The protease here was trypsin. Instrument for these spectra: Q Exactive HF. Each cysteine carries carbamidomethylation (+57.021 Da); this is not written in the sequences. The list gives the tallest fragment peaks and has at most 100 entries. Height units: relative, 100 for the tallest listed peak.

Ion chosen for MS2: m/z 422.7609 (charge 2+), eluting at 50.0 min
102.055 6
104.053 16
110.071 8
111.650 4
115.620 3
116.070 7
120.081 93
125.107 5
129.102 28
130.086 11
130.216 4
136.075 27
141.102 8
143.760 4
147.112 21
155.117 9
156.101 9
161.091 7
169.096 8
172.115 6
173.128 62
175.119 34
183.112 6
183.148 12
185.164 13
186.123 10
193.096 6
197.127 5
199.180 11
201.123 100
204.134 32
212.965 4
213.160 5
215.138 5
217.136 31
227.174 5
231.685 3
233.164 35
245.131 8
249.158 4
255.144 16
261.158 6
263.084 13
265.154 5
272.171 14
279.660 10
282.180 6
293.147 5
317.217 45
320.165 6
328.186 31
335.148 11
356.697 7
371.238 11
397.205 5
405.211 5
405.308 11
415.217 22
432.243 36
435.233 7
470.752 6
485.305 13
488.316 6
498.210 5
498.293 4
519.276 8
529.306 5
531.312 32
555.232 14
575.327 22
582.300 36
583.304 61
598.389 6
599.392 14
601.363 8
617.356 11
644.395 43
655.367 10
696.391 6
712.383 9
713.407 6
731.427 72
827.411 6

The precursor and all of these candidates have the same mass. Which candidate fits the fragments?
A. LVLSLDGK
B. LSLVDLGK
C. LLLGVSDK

Choice B, LSLVDLGK. b and y ions matched to peaks: 6 for A, 8 for B and 3 for C.

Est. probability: 0.99
Fragment matches:
| m/z | ion |
|---|---|
| 147.112 | y_1 +K |
| 204.134 | y_2 +G |
| 317.217 | y_3 +L |
| 432.243 | y_4 +D |
| 531.312 | y_5 +V |
| 644.395 | y_6 +L |
| 731.427 | y_7 +S |
| 201.123 | b_2 +LS |
| 129.102 | y_1-H2O |
| 130.086 | y_1-NH3 |
| 186.123 | y_2-H2O |
| 415.217 | y_4-NH3 |
| 183.112 | b_2-H2O |
| 173.128 | a_2 |
| 328.186 | internal LVD |